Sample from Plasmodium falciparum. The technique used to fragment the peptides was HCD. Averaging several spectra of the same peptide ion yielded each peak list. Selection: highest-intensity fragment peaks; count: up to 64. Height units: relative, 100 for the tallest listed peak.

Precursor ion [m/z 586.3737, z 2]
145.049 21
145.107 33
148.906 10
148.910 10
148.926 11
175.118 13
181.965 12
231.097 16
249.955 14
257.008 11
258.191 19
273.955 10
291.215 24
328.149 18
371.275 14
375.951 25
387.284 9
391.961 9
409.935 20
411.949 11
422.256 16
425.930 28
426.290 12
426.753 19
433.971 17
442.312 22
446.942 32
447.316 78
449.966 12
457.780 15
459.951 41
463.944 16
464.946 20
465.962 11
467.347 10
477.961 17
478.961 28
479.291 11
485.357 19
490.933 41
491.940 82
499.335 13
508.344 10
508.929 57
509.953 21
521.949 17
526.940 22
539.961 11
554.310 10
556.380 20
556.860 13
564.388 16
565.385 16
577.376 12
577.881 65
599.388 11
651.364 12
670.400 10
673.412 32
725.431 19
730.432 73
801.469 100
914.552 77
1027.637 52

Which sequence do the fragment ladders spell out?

Precursor m/z 586.3737 at 2+ works out to 1170.733 Da neutral mass.

y series, read from the C-terminus, starting from water plus a proton (19.018):
y1 175.118: +156.100 = R
y2 447.316: +272.198 = K(+144.10)
y4 673.412: +226.096 = possibly E + P (order not shown)
y5 730.432: +57.020 = G
y6 801.469: +71.037 = A
y7 914.552: +113.083 = L/I
Gap from the last y ion to MH+: 257.19 = L/I with the terminal +144.10

b series from the N-terminal end, starting value H+ (1.007):
b1 258.191: +257.184 = L/I with the terminal +144.10
b2 371.275: +113.084 = L/I
b3 442.312: +71.037 = A
b4 499.335: +57.023 = G
b6 725.431: +226.096 = possibly E + P (order not shown)
The whole peptide (MH+ - H2O) lies 428.30 above the last b ion, matching possibly K(+144.10) + R (order not shown)

These steps get as far as [iTRAQ4plex]-LLAG{226.096}K[iTRAQ4plex]R, leaving the gaps open. L stands for leucine or isoleucine, which have the same mass.

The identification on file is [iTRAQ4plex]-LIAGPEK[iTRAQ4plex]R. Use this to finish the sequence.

226.096 = PE (calculated 226.095)
The peptide's calculated mass is 1170.733 Da.

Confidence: very high
Ion assignments: whole tag 145.107, y1 175.118, b1 258.191, b2 371.275, b3 442.312, y2 447.316, y7(2+) 457.780, b4 499.335, y4 673.412, b6 725.431, y5 730.432, y6 801.469, y7 914.552